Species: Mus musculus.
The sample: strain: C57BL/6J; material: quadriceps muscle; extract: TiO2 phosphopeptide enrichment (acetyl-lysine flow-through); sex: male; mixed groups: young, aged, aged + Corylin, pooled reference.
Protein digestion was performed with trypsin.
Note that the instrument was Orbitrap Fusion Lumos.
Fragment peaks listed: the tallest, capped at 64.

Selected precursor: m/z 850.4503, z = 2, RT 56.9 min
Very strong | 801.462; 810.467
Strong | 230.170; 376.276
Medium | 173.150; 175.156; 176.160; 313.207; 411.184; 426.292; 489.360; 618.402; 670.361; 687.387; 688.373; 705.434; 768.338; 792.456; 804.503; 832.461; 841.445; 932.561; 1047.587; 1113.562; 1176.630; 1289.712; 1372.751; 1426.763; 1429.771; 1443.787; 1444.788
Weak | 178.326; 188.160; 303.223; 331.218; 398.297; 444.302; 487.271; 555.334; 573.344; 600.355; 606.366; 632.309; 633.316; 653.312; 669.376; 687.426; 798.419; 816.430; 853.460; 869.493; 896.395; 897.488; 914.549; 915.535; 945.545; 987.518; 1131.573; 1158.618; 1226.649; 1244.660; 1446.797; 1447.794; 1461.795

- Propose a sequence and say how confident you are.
  (tmt)-T(ph)LEDQVSELK(tmt) (99%)

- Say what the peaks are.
  376.28 is y1, 489.36 is y2, 618.40 is y3, 705.43 is y4, 804.50 is y5, 932.56 is y6, 1047.59 is y7, 1176.63 is y8, 1289.71 is y9, 411.18 is b1, 653.31 is b3, 768.34 is b4, 896.40 is b5, 687.43 is y4-H2O, 914.55 is y6-H2O, 915.54 is y6-NH3, 1158.62 is y8-H2O, 426.29 is b2-H3PO4, 555.33 is b3-H3PO4, 670.36 is b4-H3PO4, 798.42 is b5-H3PO4, 897.49 is b6-H3PO4, 1113.56 is b8-H3PO4, 1226.65 is b9-H3PO4, 801.46 is p-H3PO4(2+), 841.45 is p-H2O(2+), 230.17 is cleaved tag

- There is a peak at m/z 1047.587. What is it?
  m/z 1047.587 is due to y7, that is, the last 7 residues (DQVSELK), charge 1+.

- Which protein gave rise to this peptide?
  Myosin-2 (Myh2, G3UW82), residues 1258 to 1267 (other genes whose proteins hold it: 2).

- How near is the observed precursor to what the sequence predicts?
  The expected m/z is 850.4496, making the error +0.8 ppm.

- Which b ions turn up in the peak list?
  b1, b3, b4 and b5.